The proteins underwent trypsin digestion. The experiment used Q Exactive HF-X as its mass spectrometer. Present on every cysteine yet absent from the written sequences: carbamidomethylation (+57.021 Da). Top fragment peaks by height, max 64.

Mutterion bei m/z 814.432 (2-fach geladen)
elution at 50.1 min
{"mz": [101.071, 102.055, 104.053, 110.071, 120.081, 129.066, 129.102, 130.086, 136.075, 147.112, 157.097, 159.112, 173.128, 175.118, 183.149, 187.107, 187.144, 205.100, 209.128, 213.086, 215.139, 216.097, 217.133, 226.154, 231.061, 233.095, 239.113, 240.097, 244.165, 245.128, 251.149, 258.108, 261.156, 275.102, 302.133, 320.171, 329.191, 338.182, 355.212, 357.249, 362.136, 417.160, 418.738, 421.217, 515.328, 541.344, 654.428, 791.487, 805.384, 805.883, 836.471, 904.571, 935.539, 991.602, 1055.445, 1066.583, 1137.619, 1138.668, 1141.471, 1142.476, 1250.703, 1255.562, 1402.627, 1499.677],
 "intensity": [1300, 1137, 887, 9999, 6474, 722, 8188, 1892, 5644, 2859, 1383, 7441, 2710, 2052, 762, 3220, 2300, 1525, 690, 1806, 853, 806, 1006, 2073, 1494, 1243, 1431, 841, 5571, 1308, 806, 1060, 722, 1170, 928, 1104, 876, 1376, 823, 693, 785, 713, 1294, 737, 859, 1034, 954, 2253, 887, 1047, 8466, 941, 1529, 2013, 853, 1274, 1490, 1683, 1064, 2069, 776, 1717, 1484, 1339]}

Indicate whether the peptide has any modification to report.
None to report.

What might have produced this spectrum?
#1 TMEQFSIHIIVGPR, probability 99%

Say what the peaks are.
| m/z | ion |
|---|---|
| 110.071 | imm H |
| 120.081 | imm F |
| 791.487 | y7+ |
| 175.118 | y1+ |
| 991.602 | y9+ |
| 1138.668 | y10+ |
| 205.100 | a2+ |
| 338.182 | internal-SIH |
| 101.071 | imm Q |
| 233.095 | b2+ |
| 102.055 | imm E |
| 320.171 | internal-SIH-H2O |
| 541.344 | y5+ |
| 654.428 | y6+ |
| 904.571 | y8+ |
| 104.053 | imm M |
| 329.191 | y3+ |
| 362.136 | b3+ |

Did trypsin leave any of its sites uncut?
No missed cleavages.